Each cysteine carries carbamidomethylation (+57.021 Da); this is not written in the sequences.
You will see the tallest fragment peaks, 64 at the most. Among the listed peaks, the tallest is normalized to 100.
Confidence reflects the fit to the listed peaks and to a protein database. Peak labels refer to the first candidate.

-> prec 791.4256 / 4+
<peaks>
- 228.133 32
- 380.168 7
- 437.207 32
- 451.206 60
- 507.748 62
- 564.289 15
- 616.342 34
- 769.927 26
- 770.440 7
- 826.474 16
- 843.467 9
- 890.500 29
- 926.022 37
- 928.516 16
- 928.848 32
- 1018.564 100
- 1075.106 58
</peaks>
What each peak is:
y14²⁺: 769.927
y15²⁺ +L: 826.474
y16²⁺ +Q: 890.500
y17²⁺ +A: 926.022
y19²⁺ +GQ: 1018.564
y20²⁺ +L: 1075.106
y25³⁺: 928.516
b4: 380.168
b8²⁺: 451.206
b9²⁺ +L: 507.748
b10²⁺ +L: 564.289
y25³⁺ isotope: 928.848
Top candidate: GGQHPTWHLLGQAQLAQLRPGAWLVNASR (fairly confident)
Mods: none
Theoretical neutral mass: 3161.6748 Da
Share of listed intensity explained: 80%
Bond coverage: 8 of 28

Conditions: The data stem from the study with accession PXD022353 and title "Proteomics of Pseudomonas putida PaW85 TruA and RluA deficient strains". In terms of species, the sample is from Pseudomonas putida KT2440. Recorded for this sample: strain: PaW85 (KT2440 isogenic); material: whole cells; genotype: wild type; medium: M9 glucose + casamino acids; time: mid-log phase. Digestion enzyme: trypsin. The spectra were recorded on LTQ Orbitrap XL.